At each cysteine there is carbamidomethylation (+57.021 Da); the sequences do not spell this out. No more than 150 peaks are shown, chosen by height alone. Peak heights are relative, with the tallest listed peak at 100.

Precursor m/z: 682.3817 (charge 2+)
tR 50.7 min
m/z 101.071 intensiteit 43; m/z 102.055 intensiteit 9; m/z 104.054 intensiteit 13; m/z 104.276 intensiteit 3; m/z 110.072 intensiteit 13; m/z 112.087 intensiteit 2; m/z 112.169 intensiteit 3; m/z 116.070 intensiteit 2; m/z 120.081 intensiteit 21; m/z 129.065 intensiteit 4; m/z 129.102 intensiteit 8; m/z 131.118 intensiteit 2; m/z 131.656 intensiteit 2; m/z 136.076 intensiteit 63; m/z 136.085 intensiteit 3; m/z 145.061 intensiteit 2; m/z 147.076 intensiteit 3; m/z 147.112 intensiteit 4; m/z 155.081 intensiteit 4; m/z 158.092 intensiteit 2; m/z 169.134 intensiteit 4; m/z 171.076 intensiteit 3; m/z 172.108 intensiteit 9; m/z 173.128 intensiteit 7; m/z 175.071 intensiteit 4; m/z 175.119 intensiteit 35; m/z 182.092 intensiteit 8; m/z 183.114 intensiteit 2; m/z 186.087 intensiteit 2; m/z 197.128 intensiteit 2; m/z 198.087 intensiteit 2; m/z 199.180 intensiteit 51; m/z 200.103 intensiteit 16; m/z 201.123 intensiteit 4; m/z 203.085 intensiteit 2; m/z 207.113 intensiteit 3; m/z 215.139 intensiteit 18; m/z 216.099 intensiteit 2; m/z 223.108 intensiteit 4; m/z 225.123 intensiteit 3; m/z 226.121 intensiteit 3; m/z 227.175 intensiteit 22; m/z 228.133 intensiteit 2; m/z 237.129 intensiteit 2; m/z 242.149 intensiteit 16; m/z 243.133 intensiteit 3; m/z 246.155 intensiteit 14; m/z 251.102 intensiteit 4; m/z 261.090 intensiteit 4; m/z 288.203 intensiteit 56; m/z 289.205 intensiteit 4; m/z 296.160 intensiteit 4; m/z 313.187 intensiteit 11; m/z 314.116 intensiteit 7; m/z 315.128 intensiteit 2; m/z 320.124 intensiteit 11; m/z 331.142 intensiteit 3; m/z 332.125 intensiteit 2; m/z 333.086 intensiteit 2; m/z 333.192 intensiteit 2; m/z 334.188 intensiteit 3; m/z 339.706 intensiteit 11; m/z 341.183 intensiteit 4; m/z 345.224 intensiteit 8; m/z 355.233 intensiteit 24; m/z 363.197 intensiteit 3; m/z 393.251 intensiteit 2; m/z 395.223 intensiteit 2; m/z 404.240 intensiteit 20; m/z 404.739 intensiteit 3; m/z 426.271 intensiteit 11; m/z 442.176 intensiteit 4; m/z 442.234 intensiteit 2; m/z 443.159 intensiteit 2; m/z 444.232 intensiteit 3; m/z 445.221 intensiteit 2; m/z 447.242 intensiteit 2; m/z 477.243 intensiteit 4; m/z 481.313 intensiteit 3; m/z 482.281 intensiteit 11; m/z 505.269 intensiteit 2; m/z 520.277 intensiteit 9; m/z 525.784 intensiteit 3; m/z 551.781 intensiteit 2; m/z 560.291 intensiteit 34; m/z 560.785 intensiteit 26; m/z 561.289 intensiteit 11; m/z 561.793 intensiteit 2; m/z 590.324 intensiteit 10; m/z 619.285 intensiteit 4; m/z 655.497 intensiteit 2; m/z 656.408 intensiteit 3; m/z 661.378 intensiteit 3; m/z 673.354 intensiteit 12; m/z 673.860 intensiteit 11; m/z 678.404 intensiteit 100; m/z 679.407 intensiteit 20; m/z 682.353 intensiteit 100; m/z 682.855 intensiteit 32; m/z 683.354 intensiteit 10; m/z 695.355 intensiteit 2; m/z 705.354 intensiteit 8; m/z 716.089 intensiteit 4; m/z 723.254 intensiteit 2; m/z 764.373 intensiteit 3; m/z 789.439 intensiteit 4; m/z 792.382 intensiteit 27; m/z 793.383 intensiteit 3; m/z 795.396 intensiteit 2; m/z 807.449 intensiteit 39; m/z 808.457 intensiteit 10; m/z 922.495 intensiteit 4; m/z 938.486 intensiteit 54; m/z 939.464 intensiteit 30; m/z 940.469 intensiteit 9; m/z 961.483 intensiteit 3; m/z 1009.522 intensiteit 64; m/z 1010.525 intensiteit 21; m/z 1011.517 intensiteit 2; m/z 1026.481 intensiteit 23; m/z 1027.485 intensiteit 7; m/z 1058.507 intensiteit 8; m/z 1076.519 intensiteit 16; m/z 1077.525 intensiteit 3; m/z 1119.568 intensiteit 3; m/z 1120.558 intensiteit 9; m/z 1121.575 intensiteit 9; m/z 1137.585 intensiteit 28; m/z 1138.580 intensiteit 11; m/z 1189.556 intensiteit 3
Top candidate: LLQAMEPVHVAR [99%]
Mods: none
Elemental formula: C60H102N18O16S
Mass error: +3.4 ppm
Bonds covered: 9 of 11
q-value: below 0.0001
Observed mass: 1362.749 Da
Fragment matches: y1 175.119 | y2 246.155 | y3 345.224 | y4 482.281 | y6 678.404 | y6(2+) 339.706 | y7 807.449 | y8 938.486 | y9 1009.522 | y9(2+) 505.269 | y10 1137.585 | b2 227.175 | b3 355.233 | b4 426.271 | y1-NH3 158.092 | y6-NH3 661.378 | y7-H2O 789.439 | y7-H2O(2+) 395.223 | y10-H2O 1119.568 | y10-NH3 1120.558 | y10-H2O(2+) 560.291 | y10-NH3(2+) 560.785 | a2 199.180 | int. PV-CO 169.134 | int. QA-CO 172.108 | int. PV 197.128 | int. QA 200.103 | int. AM 203.085 | int. LQ 242.149 | int. ME 261.090 | int. LQA 313.187 | int. AME-H2O 314.116 | int. QAM 331.142 | int. AME 332.125 | int. PVH 334.188 | Q immonium 101.071 | E immonium 102.055 | M immonium 104.054 | H immonium 110.072 | R-NH3 immonium 112.087 | y10-NH3(2+) M+1 561.289 | y10-NH3(2+) M+2 561.793 | y6 M+1 679.407 | y7 M+1 808.457 | y9 M+1 1010.525 | y10 M+1 1138.580

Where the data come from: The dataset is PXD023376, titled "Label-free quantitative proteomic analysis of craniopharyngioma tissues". The origin of the sample is Homo sapiens. Frozen tumor tissue digested with trypsin; label-free nanoLC-MS/MS on Ultimate 3000 RSLC with EASY-Spray C18 50 cm column coupled to Q Exactive Plus, data-dependent top-15 HCD acquisition. Sample conditions: material: tumor tissue; clinical group: adamantinomatous craniopharyngioma. The digestion used trypsin. Spectra were acquired by HCD fragmentation; the instrument was Q Exactive Plus.